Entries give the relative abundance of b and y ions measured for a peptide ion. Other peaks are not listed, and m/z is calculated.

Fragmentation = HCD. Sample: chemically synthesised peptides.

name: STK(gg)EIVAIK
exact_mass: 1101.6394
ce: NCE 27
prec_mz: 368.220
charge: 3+
peakList:
- [147.113, 72, "y1"]
- [166.121, 3, "y3++"]
- [189.087, 23, "b2"]
- [215.655, 10, "y4++"]
- [260.197, 42, "y2"]
- [331.234, 81, "y3"]
- [430.302, 100, "y4"]
- [431.225, 8, "b3"]
- [457.787, 11, "y7++"]
- [543.386, 22, "y5"]
- [560.267, 30, "b4"]
- [672.429, 20, "y6"]
- [673.352, 12, "b5"]

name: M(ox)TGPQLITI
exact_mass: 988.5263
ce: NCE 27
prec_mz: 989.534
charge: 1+
peakList:
- [233.150, 3, "y2"]
- [249.090, 13, "b2"]
- [306.112, 6, "b3"]
- [403.165, 2, "b4"]
- [459.318, 1, "y4"]
- [531.223, 41, "b5"]
- [644.307, 100, "b6"]
- [684.429, 26, "y6"]
- [741.451, 12, "y7"]
- [757.391, 97, "b7"]
- [842.498, 2, "y8"]
- [858.439, 20, "b8"]

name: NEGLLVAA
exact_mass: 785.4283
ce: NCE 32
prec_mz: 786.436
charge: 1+
peakList:
- [161.092, 3, "y2"]
- [244.093, 61, "b2"]
- [301.114, 100, "b3"]
- [414.198, 81, "b4"]
- [527.282, 27, "b5"]
- [626.351, 8, "b6"]
- [697.388, 3, "b7"]

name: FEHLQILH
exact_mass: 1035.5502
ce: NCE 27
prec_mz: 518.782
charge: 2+
peakList:
- [156.077, 100, "y1"]
- [269.161, 12, "y2"]
- [277.118, 7, "b2"]
- [380.727, 82, "y6++"]
- [382.245, 5, "y3"]
- [414.177, 23, "b3"]
- [445.248, 11, "y7++"]
- [510.303, 13, "y4"]
- [527.261, 8, "b4"]
- [623.388, 22, "y5"]
- [655.320, 16, "b5"]
- [760.446, 20, "y6"]
- [768.404, 23, "b6"]
- [881.488, 22, "b7"]
- [889.489, 3, "y7"]

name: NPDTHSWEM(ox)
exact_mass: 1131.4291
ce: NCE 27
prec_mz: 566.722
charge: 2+
peakList:
- [166.053, 100, "y1"]
- [212.103, 8, "b2"]
- [295.096, 22, "y2"]
- [327.130, 2, "b3"]
- [419.678, 2, "b7++"]
- [428.178, 2, "b4"]
- [461.174, 1, "y7++"]
- [481.175, 6, "y3"]
- [484.199, 6, "b8++"]
- [509.700, 82, "y8++"]
- [565.237, 6, "b5"]
- [568.207, 5, "y4"]
- [652.269, 7, "b6"]
- [705.266, 3, "y5"]
- [806.314, 10, "y6"]
- [838.348, 11, "b7"]
- [921.341, 17, "y7"]
- [967.390, 27, "b8"]
- [1018.393, 7, "y8"]

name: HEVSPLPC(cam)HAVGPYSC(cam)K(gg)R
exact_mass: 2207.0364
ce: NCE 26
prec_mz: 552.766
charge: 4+
peakList:
- [175.119, 3, "y1"]
- [267.109, 7, "b2"]
- [275.635, 10, "b5++"]
- [289.147, 4, "y3++"]
- [332.177, 2, "b6++"]
- [332.663, 13, "y4++"]
- [366.177, 3, "b3"]
- [417.257, 8, "y2"]
- [428.877, 2, "b12+++"]
- [453.209, 24, "b4"]
- [461.228, 2, "b13+++"]
- [462.721, 8, "y6++"]
- [491.232, 7, "y7++"]
- [515.906, 14, "y12+++"]
- [529.248, 6, "b9++"]
- [540.766, 2, "y8++"]
- [544.593, 4, "b15+++"]
- [550.262, 3, "b5"]
- [553.601, 2, "y13+++"]
- [564.766, 10, "b10++"]
- [577.287, 21, "y3"]
- [585.952, 4, "y14+++"]
- [614.301, 9, "b11++"]
- [642.811, 100, "b12++"]
- [644.814, 7, "y10++"]
- [663.346, 18, "b6"]
- [664.320, 49, "y4"]
- [691.338, 3, "b13++"]
- [724.830, 3, "y11++"]
- [772.869, 18, "b14++"]
- [773.356, 74, "y12++"]
- [827.383, 8, "y5"]
- [878.424, 4, "y14++"]
- [920.429, 2, "b8"]
- [924.436, 3, "y6"]
- [981.457, 7, "y7"]
- [1080.526, 3, "y8"]

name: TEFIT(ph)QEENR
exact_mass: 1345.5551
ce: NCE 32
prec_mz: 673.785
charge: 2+
peakList:
- [175.119, 16, "y1"]
- [231.098, 100, "b2"]
- [289.162, 18, "y2"]
- [378.166, 46, "b3"]
- [418.204, 13, "y3"]
- [547.247, 32, "y4"]
- [558.740, 7, "y8++"]
- [675.306, 29, "y5"]
- [856.320, 9, "y6"]
- [969.404, 5, "y7"]
- [1116.472, 10, "y8"]

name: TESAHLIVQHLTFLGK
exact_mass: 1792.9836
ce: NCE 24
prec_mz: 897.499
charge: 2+
peakList:
- [204.134, 29, "y2"]
- [317.218, 36, "y3"]
- [464.287, 29, "y4"]
- [526.226, 57, "b5"]
- [558.793, 7, "b10++"]
- [565.334, 36, "y5"]
- [615.336, 14, "b11++"]
- [639.310, 100, "b6"]
- [665.859, 36, "b12++"]
- [678.419, 21, "y6"]
- [703.419, 57, "y12++"]
- [738.938, 14, "y13++"]
- [739.394, 43, "b13++"]
- [752.394, 71, "b7"]
- [782.454, 57, "y14++"]
- [795.936, 79, "b14++"]
- [815.477, 29, "y7"]
- [824.446, 36, "b15++"]
- [851.462, 36, "b8"]
- [943.536, 29, "y8"]
- [979.521, 21, "b9"]
- [1042.604, 71, "y9"]
- [1116.580, 14, "b10"]
- [1155.688, 86, "y10"]
- [1229.664, 21, "b11"]
- [1268.772, 50, "y11"]
- [1330.711, 14, "b12"]
- [1405.831, 21, "y12"]
- [1590.864, 7, "b14"]

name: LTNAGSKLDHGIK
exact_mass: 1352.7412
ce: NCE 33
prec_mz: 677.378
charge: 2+
peakList:
- [147.113, 34, "y1"]
- [215.139, 37, "b2"]
- [260.197, 14, "y2"]
- [317.218, 31, "y3"]
- [329.182, 26, "b3"]
- [400.219, 14, "b4"]
- [454.277, 100, "y4"]
- [477.772, 11, "y9++"]
- [513.291, 26, "y10++"]
- [519.272, 6, "b10++"]
- [544.273, 6, "b6"]
- [547.783, 43, "b11++"]
- [569.304, 17, "y5"]
- [570.312, 91, "y11++"]
- [604.325, 17, "b12++"]
- [620.836, 77, "y12++"]
- [672.367, 6, "b7"]
- [682.388, 26, "y6"]
- [785.452, 6, "b8"]
- [810.483, 20, "y7"]
- [897.515, 23, "y8"]
- [900.479, 37, "b9"]
- [954.537, 80, "y9"]
- [1025.574, 37, "y10"]
- [1037.537, 11, "b10"]
- [1094.559, 9, "b11"]
- [1139.617, 37, "y11"]
- [1207.643, 6, "b12"]
- [1240.664, 3, "y12"]

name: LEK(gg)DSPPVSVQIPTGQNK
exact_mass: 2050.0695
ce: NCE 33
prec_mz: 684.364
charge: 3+
peakList:
- [147.113, 5, "y1"]
- [243.134, 4, "b2"]
- [261.156, 4, "y2"]
- [322.672, 10, "y6++"]
- [392.695, 5, "b6++"]
- [441.222, 7, "b7++"]
- [446.236, 9, "y4"]
- [485.272, 4, "b3"]
- [490.756, 5, "b8++"]
- [534.272, 3, "b9++"]
- [547.283, 8, "y5"]
- [583.806, 2, "b10++"]
- [600.299, 3, "b4"]
- [644.336, 100, "y6"]
- [682.880, 3, "y13++"]
- [687.331, 8, "b5"]
- [757.420, 18, "y7"]
- [784.384, 6, "b6"]
- [885.479, 7, "y8"]
- [980.505, 7, "b8"]
- [984.547, 4, "y9"]
- [1067.537, 8, "b9"]
- [1071.579, 8, "y10"]
- [1166.605, 4, "b10"]
- [1294.664, 3, "b11"]